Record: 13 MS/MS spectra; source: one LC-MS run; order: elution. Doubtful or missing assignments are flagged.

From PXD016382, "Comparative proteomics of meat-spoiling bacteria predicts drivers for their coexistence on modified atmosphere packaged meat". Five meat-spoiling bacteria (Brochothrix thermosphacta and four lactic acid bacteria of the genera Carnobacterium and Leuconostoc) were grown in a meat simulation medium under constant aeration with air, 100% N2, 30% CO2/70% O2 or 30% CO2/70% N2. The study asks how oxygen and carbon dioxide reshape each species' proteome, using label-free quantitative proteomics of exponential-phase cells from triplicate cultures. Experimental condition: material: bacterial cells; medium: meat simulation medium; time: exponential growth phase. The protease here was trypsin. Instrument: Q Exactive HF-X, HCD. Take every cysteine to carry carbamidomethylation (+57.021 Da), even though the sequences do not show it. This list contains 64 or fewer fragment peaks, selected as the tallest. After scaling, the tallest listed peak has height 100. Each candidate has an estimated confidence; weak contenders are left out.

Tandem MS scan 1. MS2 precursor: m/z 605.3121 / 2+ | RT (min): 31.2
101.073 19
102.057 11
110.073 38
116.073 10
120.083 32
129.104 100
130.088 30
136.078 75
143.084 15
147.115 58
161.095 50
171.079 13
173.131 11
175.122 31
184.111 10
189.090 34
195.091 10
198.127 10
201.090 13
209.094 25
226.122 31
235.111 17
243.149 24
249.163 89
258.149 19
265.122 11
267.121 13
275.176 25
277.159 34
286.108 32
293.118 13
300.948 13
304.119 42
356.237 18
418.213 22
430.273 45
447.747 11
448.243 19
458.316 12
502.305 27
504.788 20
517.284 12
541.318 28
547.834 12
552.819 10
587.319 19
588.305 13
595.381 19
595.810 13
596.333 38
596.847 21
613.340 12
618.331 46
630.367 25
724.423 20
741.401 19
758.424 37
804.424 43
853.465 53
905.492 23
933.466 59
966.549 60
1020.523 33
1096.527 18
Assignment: IYEGSTEPSVK
ID confidence: high, 95%
Next best: none found
Calculated mass: 1208.5925 Da; Intensity explained: 32%; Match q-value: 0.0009; Measured neutral mass: 1208.610 Da; Stretches of unproven order: G4-E7, P8-V10
Identified fragments: 129.104 -> y1-H2O | 249.163 -> a2 | 136.078 -> imm. Y | 933.466 -> y9 | 147.115 -> y1 | 430.273 -> y4 | 804.424 -> y8 | 277.159 -> b2 | 130.088 -> y1-NH3 | 1096.527 -> y10 | 102.057 -> imm. E
Likely also present: TSDFQQNIQK (2+), giving 189.090 -> b2 | 275.176 -> y2 | 304.119 -> b3 | 502.305 -> y4 | 630.367 -> y5 | 758.424 -> y6 | 905.492 -> y7 | 1020.523 -> y8

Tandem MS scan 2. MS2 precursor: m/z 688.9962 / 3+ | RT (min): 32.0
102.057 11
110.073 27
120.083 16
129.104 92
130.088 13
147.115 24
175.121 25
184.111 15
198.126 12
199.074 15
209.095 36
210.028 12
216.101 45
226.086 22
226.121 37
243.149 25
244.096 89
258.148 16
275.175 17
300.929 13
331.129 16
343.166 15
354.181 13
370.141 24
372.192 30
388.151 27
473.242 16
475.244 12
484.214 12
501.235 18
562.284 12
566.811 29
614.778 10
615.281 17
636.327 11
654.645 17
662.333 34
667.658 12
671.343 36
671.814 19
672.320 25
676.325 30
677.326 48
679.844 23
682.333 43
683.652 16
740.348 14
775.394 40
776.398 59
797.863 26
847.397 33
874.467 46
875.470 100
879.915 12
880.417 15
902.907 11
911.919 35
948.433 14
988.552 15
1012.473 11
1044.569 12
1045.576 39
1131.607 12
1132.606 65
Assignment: NKEVDANFAQHEPYM[Oxidation]QK
ID confidence: very high, 99%
Next best: none found
Calculated mass: 2063.9371 Da; Intensity explained: 31%; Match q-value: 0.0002; Measured neutral mass: 2063.967 Da; Stretches of unproven order: N1-K2, A6-Q10, H11-E12, P13-M15
Identified fragments: 129.104 -> y1-H2O | 682.333 -> y5 | 226.121 -> b2-NH3 | 911.919 -> y15++ | 847.397 -> y14++ | 372.192 -> b3 | 110.073 -> imm. H | 797.863 -> y13++ | 243.149 -> b2 | 147.115 -> y1 | 275.175 -> y2 | 120.083 -> imm. F | 258.148 -> y2-NH3 | 880.417 -> y15-CH4SO++ isotope | 948.433 -> y7 | 740.348 -> y12++ | 354.181 -> b3-H2O | 130.088 -> y1-NH3 | 879.915 -> y15-CH4SO++ | 102.057 -> imm. E | 902.907 -> y15-H2O++
Likely also present: NESGIVVNSHYR (2+), giving 175.121 -> y1 | 244.096 -> b2 | 331.129 -> b3 | 388.151 -> b4 | 501.235 -> b5 | 562.284 -> y4 | 676.325 -> y5 | 775.394 -> y6 | 874.467 -> y7 | 1044.569 -> y9 | 1131.607 -> y10

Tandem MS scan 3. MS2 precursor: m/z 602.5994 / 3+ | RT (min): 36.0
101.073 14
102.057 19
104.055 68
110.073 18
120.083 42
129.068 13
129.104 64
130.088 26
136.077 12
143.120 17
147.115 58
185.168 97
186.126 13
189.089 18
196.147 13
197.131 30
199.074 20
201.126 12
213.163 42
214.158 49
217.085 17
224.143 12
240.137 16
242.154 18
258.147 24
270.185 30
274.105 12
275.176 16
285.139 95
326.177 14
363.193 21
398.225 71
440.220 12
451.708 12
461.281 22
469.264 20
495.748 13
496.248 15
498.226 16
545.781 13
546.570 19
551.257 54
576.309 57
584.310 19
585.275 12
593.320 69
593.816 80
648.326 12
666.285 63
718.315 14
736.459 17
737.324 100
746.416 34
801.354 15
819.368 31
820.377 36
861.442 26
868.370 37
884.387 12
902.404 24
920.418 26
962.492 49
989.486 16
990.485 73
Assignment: ESFEKDTTMADGMSEK
ID confidence: high, 90%
Next best: none found
Calculated mass: 1804.7495 Da; Intensity explained: 35%; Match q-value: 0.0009; Measured neutral mass: 1804.776 Da; Stretches of unproven order: E1-S2, F3-T8, G12-M13, S14-E15
Identified fragments: 737.324 -> y7 | 104.055 -> imm. M | 129.104 -> y1-H2O | 666.285 -> y6 | 147.115 -> y1 | 551.257 -> y5 | 120.083 -> imm. F | 868.370 -> y8 | 819.368 -> b7-H2O | 130.088 -> y1-NH3 | 920.418 -> b8-H2O | 258.147 -> y2-H2O | 363.193 -> y3 | 199.074 -> b2-H2O | 102.057 -> a1 | 189.089 -> a2 | 217.085 -> b2 | 718.315 -> b6-H2O

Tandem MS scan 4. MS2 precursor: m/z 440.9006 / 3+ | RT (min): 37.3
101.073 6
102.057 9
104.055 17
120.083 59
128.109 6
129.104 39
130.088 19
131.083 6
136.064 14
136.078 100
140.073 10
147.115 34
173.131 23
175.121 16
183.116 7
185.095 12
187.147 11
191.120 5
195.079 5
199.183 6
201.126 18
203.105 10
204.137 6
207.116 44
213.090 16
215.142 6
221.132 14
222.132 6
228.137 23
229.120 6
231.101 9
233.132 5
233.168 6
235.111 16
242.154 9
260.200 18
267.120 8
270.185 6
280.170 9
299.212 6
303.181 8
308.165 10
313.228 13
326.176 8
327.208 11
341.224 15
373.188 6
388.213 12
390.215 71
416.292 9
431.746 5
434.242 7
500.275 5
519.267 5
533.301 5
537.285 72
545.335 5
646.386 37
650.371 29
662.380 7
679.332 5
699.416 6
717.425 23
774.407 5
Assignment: MKQMDANEIIK
ID confidence: high, 90%
Next best: none found
Calculated mass: 1319.6577 Da; Intensity explained: 10%; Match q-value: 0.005; Measured neutral mass: 1319.680 Da; Stretches of unproven order: M1-E8
Identified fragments: 147.115 -> y1 | 130.088 -> y1-NH3 | 260.200 -> y2 | 104.055 -> imm. M | 187.147 -> y3++

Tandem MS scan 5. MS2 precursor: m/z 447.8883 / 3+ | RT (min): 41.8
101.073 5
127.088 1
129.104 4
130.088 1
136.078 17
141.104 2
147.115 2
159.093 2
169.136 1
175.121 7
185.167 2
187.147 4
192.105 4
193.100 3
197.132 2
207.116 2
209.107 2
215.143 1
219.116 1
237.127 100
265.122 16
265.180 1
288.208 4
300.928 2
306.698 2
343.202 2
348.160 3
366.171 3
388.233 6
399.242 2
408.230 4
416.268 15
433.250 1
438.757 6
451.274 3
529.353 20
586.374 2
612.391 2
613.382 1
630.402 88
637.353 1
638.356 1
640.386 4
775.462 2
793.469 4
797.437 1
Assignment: IWAYEHMYTK
ID confidence: low, 60%
Next best: other - low, 40%
Measured neutral mass: 1340.643 Da
Identified fragments: 136.078 -> imm. Y | 348.160 -> y8+++ | 147.115 -> y1 | 159.093 -> imm. W | 130.088 -> y1-NH3

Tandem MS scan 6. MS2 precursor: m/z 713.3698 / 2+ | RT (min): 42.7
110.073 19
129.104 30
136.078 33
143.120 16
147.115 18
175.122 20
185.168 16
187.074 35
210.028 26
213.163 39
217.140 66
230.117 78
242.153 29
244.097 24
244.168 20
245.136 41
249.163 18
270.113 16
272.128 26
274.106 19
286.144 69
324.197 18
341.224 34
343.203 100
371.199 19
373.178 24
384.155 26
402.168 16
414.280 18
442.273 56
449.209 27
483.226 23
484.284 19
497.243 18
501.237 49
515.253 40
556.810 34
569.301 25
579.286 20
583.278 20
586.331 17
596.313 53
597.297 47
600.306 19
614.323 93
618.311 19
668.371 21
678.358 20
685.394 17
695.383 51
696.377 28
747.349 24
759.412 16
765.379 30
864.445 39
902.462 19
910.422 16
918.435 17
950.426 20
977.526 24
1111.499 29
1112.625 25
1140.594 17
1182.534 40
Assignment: DAVYIVGNIHSHT
ID confidence: high, 90%
Next best: none found
Calculated mass: 1424.7048 Da; Intensity explained: 15%; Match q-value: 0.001; Measured neutral mass: 1424.725 Da; Stretches of unproven order: D1-A2, G7-T13
Identified fragments: 286.144 -> b3 | 864.445 -> y8 | 187.074 -> b2 | 136.078 -> imm. Y | 765.379 -> y7 | 449.209 -> b4 | 977.526 -> y9 | 110.073 -> imm. H | 1140.594 -> y10
Likely also present: MLASNYEWQER (2+), giving 175.122 -> y1 | 245.136 -> b2 | 618.311 -> y4 | 747.349 -> y5 | 910.422 -> y6 | 1111.499 -> y8 | 1182.534 -> y9

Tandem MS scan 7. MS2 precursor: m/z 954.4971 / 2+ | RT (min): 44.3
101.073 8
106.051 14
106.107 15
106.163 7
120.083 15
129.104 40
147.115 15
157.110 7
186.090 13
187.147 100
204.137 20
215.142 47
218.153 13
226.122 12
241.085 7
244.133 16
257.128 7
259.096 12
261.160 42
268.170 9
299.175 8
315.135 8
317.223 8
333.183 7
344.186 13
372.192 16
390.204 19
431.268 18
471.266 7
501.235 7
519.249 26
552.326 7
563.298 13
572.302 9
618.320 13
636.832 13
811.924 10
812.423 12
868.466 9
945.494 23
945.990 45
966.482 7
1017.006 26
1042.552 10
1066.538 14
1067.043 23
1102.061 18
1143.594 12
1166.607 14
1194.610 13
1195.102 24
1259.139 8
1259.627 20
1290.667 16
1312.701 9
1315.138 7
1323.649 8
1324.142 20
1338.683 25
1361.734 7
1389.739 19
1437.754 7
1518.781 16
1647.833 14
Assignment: RPVITEQSMTFVEENK
ID confidence: high, 90%
Next best: none found
Calculated mass: 1906.9459 Da; Intensity explained: 41%; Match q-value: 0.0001; Measured neutral mass: 1906.980 Da; Stretches of unproven order: R1-M9
Identified fragments: 945.990 -> precursor-H2O++ isotope | 261.160 -> y2 | 129.104 -> y1-H2O | 519.249 -> y4 | 945.494 -> precursor-H2O++ | 390.204 -> y3 | 1389.739 -> b12 | 372.192 -> y3-H2O | 1518.781 -> b13 | 244.133 -> y2-NH3 | 1290.667 -> b11 | 147.115 -> y1 | 120.083 -> imm. F | 1647.833 -> b14 | 563.298 -> b10-H2O++ | 618.320 -> y5 | 344.186 -> int ITE | 636.832 -> b11-H2O++ | 1143.594 -> b10 | 1042.552 -> b9 | 572.302 -> b10++ | 101.073 -> imm. Q | 1361.734 -> a12 | 501.235 -> y4-H2O

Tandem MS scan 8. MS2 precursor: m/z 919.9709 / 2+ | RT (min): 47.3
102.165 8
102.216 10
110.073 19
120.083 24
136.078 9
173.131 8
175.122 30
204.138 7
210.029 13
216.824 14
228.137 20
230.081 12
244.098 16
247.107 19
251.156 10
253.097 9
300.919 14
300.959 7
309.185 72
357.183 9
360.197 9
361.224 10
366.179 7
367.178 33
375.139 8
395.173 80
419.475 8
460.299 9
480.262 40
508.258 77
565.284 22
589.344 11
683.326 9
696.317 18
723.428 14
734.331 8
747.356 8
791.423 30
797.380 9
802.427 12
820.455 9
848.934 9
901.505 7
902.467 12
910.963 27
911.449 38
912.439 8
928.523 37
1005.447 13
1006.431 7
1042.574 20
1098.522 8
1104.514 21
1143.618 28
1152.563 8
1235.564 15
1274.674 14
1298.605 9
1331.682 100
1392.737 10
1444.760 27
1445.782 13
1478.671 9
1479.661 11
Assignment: AADHIGMTNPIEEVSVR
ID confidence: very high, 99%
Next best: none found
Calculated mass: 1837.8992 Da; Intensity explained: 59%; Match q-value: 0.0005; Measured neutral mass: 1837.927 Da; Stretches of unproven order: P10-E12, S15-V16
Identified fragments: 1331.682 -> y12 | 395.173 -> b4 | 508.258 -> b5 | 480.262 -> a5 | 911.449 -> precursor-NH3++ | 928.523 -> y8 | 367.178 -> a4 | 791.423 -> y14++ | 175.122 -> y1 | 1143.618 -> y10 | 1444.760 -> y13 | 910.963 -> precursor-H2O++ | 565.284 -> b6 | 1042.574 -> y9 | 110.073 -> imm. H | 696.317 -> b7 | 1274.674 -> y11 | 589.344 -> y5 | 361.224 -> y3 | 251.156 -> int HI | 460.299 -> y4 | 253.097 -> int DH | 848.934 -> y15++ | 797.380 -> b8 | 366.179 -> int DHI

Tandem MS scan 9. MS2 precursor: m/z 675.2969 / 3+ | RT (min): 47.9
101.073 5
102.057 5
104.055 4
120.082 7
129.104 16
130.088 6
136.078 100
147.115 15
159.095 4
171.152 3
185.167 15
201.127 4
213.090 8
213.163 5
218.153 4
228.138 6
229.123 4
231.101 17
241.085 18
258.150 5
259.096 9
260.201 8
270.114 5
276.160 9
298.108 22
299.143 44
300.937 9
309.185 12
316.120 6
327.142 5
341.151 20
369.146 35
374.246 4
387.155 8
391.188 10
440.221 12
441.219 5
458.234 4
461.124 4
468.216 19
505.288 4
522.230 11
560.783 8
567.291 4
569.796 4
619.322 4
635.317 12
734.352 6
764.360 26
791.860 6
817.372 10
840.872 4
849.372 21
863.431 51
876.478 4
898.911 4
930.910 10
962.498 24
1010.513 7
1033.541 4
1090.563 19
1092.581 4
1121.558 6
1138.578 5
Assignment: YYDDDDM[Oxidation]WDKAQAMLK
ID confidence: moderate, 65%
Next best: YYDDDDMWDKAQAM[Oxidation]LK - very low, 25%
Measured neutral mass: 2022.869 Da
Identified fragments under the best match: 136.078 -> imm. Y | 299.143 -> a2 | 849.372 -> y14++ | 129.104 -> y1-H2O | 147.115 -> y1 | 817.372 -> y14-CH4SO++ | 930.910 -> y15++ | 260.201 -> y2 | 734.352 -> y12++ | 130.088 -> y1-NH3 | 791.860 -> y13++ | 101.073 -> imm. Q | 327.142 -> b2 | 104.055 -> imm. M | 898.911 -> y15-CH4SO++ | 619.322 -> y10++ | 159.095 -> imm. W | 461.124 -> int DDDD
Likely also present: EEGAVVELMDEK (2+), giving 259.096 -> b2 | 276.160 -> y2 | 316.120 -> b3 | 387.155 -> b4 | 391.188 -> y3 | 522.230 -> y4 | 635.317 -> y5 | 764.360 -> y6 | 863.431 -> y7 | 962.498 -> y8 | 1033.541 -> y9 | 1090.563 -> y10

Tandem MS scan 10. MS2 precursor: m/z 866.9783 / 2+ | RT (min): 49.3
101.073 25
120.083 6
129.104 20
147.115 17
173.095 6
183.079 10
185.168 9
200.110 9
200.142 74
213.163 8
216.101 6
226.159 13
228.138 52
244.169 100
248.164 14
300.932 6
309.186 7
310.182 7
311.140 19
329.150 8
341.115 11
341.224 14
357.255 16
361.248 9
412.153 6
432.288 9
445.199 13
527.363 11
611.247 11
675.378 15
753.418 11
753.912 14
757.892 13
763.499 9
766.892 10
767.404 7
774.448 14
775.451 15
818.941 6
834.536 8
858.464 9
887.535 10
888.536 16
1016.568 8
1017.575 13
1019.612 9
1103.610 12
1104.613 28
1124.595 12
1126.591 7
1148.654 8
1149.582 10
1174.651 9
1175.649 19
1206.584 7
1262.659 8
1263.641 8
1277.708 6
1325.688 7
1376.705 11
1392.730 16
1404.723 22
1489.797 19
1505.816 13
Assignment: NILDEENAAHVGIIPK
ID confidence: very high, 99%
Next best: none found
Calculated mass: 1731.9155 Da; Intensity explained: 50%; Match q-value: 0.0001; Measured neutral mass: 1731.942 Da; Stretches of unproven order: N1-I2, N7-A8, H10-V11, G12-I13
Identified fragments: 244.169 -> y2 | 200.142 -> a2 | 228.138 -> b2 | 129.104 -> y1-H2O | 1489.797 -> b14 | 147.115 -> y1 | 1392.730 -> y13 | 357.255 -> y3 | 888.536 -> y9-NH3 | 341.224 -> b3 | 226.159 -> y2-H2O | 1505.816 -> y14 | 753.418 -> y14++ | 527.363 -> y5 | 1376.705 -> b13 | 858.464 -> precursor-NH3++ | 1019.612 -> y10 | 763.499 -> y7 | 834.536 -> y8 | 1148.654 -> y11 | 1206.584 -> b11 | 1277.708 -> y12

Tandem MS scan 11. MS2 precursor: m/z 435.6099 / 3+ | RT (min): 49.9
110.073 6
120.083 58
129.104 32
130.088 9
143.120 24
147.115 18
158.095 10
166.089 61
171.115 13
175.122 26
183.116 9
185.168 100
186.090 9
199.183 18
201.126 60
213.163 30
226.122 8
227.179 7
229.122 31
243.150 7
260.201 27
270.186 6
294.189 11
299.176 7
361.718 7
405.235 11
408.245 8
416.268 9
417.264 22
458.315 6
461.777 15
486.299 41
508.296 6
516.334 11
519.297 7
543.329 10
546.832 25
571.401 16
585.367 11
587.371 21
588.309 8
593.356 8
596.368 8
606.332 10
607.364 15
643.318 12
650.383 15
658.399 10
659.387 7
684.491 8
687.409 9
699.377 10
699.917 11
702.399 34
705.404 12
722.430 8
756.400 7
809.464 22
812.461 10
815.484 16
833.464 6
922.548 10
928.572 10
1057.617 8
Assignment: LVGIISHVPELK
ID confidence: very high, 99%
Next best: none found
Calculated mass: 1303.7864 Da; Intensity explained: 37%; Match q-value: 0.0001; Measured neutral mass: 1303.808 Da; Stretches of unproven order: P9-E10
Identified fragments: 185.168 -> a2 | 486.299 -> y4 | 129.104 -> y1-H2O | 213.163 -> b2 | 260.201 -> y2 | 546.832 -> y10++ | 809.464 -> y7 | 147.115 -> y1 | 461.777 -> y8++ | 705.404 -> y6-NH3 | 585.367 -> y5 | 405.235 -> y7++ | 922.548 -> y8 | 130.088 -> y1-NH3 | 596.368 -> y11++ | 722.430 -> y6 | 361.718 -> y6++ | 270.186 -> b3 | 110.073 -> imm. H
Likely also present: IDLVNKEILDAVNKR (4+), giving 175.122 -> y1 | 229.122 -> b2 | 417.264 -> y3 | 516.334 -> y4 | 587.371 -> y5 | 702.399 -> y6 | 812.461 -> b7 | 815.484 -> y7 | 928.572 -> y8 | 1057.617 -> y9

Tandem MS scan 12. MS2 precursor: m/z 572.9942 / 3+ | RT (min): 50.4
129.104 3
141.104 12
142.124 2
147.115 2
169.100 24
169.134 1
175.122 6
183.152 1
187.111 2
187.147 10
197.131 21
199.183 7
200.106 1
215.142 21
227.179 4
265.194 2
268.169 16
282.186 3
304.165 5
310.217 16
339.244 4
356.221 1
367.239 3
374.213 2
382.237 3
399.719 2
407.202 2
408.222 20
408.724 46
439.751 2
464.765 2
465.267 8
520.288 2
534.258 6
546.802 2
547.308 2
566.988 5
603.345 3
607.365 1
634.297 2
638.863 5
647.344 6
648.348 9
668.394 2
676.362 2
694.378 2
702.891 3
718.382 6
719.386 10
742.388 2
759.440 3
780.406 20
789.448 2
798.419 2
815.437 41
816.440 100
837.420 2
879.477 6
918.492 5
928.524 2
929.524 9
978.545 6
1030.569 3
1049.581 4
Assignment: QAIQALVDDGVLYRR
ID confidence: high, 90%
Next best: none found
Calculated mass: 1715.9319 Da; Intensity explained: 7%; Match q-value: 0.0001; Measured neutral mass: 1715.961 Da; Stretches of unproven order: Q1-A2, V7-D8, G10-R14
Identified fragments: 175.122 -> y1 | 566.988 -> precursor-H2O+++ | 638.863 -> y11++ | 382.237 -> y6++ | 759.440 -> y13++ | 603.345 -> y10++ | 702.891 -> y12++ | 694.378 -> y12-NH3++ | 439.751 -> y7++ | 547.308 -> y9++ isotope | 546.802 -> y9++ | 200.106 -> b2
Likely also present: LTIPALTEER (2+), giving 215.142 -> b2 | 304.165 -> y2 | 534.258 -> y4 | 647.344 -> y5 | 718.382 -> y6 | 815.437 -> y7 | 928.524 -> y8

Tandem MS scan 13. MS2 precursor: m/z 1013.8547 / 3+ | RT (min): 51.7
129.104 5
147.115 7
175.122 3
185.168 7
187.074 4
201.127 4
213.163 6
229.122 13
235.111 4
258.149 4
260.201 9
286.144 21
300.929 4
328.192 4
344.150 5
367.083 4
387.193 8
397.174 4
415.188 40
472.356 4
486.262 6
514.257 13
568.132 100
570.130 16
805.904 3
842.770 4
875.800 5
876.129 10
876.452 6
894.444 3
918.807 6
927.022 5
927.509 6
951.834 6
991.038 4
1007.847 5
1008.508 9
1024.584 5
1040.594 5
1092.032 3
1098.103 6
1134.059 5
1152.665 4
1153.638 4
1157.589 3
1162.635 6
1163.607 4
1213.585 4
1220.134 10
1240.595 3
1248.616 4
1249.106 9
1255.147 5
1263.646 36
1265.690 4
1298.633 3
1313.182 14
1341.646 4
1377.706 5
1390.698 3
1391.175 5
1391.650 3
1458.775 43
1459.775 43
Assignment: ADVEVSDEDVQHELAHLQSHQAELVLK
ID confidence: high, 90%
Next best: none found
Calculated mass: 3038.4945 Da; Intensity explained: 42%; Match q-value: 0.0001; Measured neutral mass: 3038.542 Da; Stretches of unproven order: A1-D2, H12-L17, S19-E23, L24-V25
Identified fragments: 415.188 -> b4 | 1263.646 -> y22++ | 286.144 -> b3 | 1313.182 -> y23++ | 514.257 -> b5 | 1220.134 -> y21++ | 260.201 -> y2 | 387.193 -> a4 | 147.115 -> y1 | 951.834 -> y25+++ | 1098.103 -> y19++ | 1162.635 -> y20++ | 918.807 -> y24+++ | 486.262 -> a5 | 1377.706 -> y24++ | 1040.594 -> y18++ | 129.104 -> y1-H2O | 344.150 -> int DVE | 1255.147 -> y22-NH3++ | 1024.584 -> y9 | 927.022 -> y16++ | 1007.847 -> precursor-H2O+++ | 472.356 -> y4 | 187.074 -> b2 | 258.149 -> a3 | 991.038 -> y17++ | 1152.665 -> y10 | 397.174 -> b4-H2O | 328.192 -> int VEV